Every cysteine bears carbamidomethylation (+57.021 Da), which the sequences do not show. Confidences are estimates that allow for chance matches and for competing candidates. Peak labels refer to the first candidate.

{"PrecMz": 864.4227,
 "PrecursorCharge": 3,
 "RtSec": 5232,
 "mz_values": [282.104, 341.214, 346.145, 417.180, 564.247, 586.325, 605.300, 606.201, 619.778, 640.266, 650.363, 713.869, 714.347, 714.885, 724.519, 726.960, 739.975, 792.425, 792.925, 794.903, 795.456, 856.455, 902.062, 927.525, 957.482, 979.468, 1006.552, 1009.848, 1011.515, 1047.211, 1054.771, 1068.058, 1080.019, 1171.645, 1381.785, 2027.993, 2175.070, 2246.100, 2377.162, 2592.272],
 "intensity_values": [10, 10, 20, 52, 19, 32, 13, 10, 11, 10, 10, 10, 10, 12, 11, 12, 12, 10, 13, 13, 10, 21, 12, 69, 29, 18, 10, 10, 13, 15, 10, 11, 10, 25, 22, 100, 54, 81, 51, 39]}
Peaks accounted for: {"927.525": "y8", "1171.645": "y10 +PF", "586.325": "y10^2", "1381.785": "y12 +PL", "792.425": "y14^2 +DS", "856.455": "y16^2 +GA", "957.482": "y18^2 +SD", "2027.993": "y19 +N", "2175.070": "y20 +F", "2246.100": "y21 +A", "2377.162": "y22 +M", "346.145": "b3 +DVM", "417.180": "b4 +A", "564.247": "b5 +F", "792.925": "y14^2 M+1"}
Proposed peptide: DVMAFNSDGADSPLPFPIIADDKR [fairly high, 90%]
Mods: none; Formula: C114H175N29O38S; Calculated mass: 2590.2374 Da; Share of listed intensity explained: 66%; Bonds covered: 10 of 23; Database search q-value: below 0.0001; Measured neutral mass: 2590.246 Da

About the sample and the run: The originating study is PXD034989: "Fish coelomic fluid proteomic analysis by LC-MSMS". Proteolysis: trypsin. Tandem mass spectra were obtained on timsTOF Pro.